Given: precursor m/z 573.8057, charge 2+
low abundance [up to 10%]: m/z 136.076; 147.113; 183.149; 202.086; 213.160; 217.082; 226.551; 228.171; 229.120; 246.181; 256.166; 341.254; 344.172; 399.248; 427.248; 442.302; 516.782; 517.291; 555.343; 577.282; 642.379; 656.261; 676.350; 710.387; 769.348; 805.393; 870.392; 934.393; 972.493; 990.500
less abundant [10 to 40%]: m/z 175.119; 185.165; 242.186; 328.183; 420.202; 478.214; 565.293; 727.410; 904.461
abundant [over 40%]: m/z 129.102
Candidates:
1) RIQTLDMNR | 90%
Molecular formula: C46H83N17O15S
Monoisotopic mass: 1145.5975 Da
Mass error: -0.6 ppm
Explained intensity: 17%
Bond coverage: 3 of 8
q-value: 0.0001
Protein: Rad50/SbcC-type AAA domain-containing protein (Ferpe_1043, H9UCA7)
Position in protein: 138-146
Observed mass: 1145.597 Da
Fragment annotation: 175.12 is y1; 420.20 is y3; 990.50 is y8; 727.41 is b6; 972.49 is b8; 710.39 is b6-NH3; 565.29 is precursor-NH3++

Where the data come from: Sample from Fervidobacterium pennivorans DSM 9078. Protein cleavage by trypsin. These spectra were measured on Orbitrap Exploris 480.